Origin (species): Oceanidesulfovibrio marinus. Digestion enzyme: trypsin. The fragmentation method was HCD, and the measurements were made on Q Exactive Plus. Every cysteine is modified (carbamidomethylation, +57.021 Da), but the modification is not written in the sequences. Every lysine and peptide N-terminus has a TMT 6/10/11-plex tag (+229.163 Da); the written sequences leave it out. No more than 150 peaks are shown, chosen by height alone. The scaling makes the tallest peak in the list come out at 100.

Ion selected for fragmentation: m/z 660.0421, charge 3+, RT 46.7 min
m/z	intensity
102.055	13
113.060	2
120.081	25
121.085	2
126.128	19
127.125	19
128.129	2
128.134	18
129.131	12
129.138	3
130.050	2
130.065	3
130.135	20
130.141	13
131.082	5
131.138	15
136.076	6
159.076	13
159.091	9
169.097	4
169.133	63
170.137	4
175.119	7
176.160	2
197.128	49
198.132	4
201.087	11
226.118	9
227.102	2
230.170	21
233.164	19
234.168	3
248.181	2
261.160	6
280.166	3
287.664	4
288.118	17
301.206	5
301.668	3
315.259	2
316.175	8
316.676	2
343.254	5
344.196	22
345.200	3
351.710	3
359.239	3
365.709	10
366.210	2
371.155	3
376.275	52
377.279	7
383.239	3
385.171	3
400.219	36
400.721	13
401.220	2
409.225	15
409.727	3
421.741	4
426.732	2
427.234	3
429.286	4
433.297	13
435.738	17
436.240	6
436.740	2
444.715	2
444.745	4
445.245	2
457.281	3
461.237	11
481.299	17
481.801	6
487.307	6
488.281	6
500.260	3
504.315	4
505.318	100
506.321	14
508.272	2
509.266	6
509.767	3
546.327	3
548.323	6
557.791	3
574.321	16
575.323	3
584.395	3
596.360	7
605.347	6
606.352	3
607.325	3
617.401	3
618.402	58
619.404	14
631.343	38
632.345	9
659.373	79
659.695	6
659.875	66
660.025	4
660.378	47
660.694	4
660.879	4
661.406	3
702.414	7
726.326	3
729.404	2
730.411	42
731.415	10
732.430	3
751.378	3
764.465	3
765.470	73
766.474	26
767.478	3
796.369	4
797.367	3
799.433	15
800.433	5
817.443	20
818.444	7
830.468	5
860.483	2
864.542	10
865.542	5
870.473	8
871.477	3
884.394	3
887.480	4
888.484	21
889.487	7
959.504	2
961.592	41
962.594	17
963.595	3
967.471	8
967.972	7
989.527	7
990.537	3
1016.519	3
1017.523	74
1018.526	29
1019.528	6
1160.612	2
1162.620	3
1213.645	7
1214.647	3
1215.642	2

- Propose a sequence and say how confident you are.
  ACLGVSAEPVFIEK
Confidence: 0.99

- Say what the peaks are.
  376.28  y1
505.32  y2
618.40  y3
765.47  y4
383.24  y4 2+
864.54  y5
961.59  y6
481.30  y6 2+
301.21  b1
461.24  b2
574.32  b3
631.34  b4
730.41  b5
817.44  b6
888.48  b7
1017.52  b8
1213.65  b10
487.31  y2-H2O
799.43  b6-H2O
870.47  b7-H2O
546.33  a3
702.41  a5
860.48  a7
989.53  a8
131.08  internal SA-CO
159.08  internal SA
169.13  internal PV-CO
197.13  internal PV
201.09  internal AE
227.10  internal EP
233.16  internal FI-CO
261.16  internal FI
288.12  internal SAE
344.20  internal PVF
385.17  internal SAEP
457.28  internal PVFI
102.06  imm E
120.08  imm F
230.17  whole tag
126.13  tag reporter
127.13  tag reporter
128.13  tag reporter
128.13  tag reporter
129.13  tag reporter
129.14  tag reporter
130.14  tag reporter
130.14  tag reporter
131.14  tag reporter
121.09  imm F isotope
170.14  internal PV-CO isotope
198.13  internal PV isotope
234.17  internal FI-CO isotope
345.20  internal PVF isotope
377.28  y1 isotope
481.80  y6 2+ isotope
506.32  y2 isotope
575.32  b3 isotope
619.40  y3 isotope
632.35  b4 isotope
731.42  b5 isotope
766.47  y4 isotope
767.48  y4 2nd isotope
800.43  b6-H2O isotope
818.44  b6 isotope
865.54  y5 isotope
871.48  b7-H2O isotope
889.49  b7 isotope
962.59  y6 isotope
963.60  y6 2nd isotope
990.54  a8 isotope
1018.53  b8 isotope
1019.53  b8 2nd isotope
1214.65  b10 isotope
1215.64  b10 2nd isotope
Likely co-fragmented peptide: LAGLMDEALR (2+, m/z 659.37): y1 175.12, y3 359.24, y4 488.28, b4 584.40, b6 830.47, b7 959.50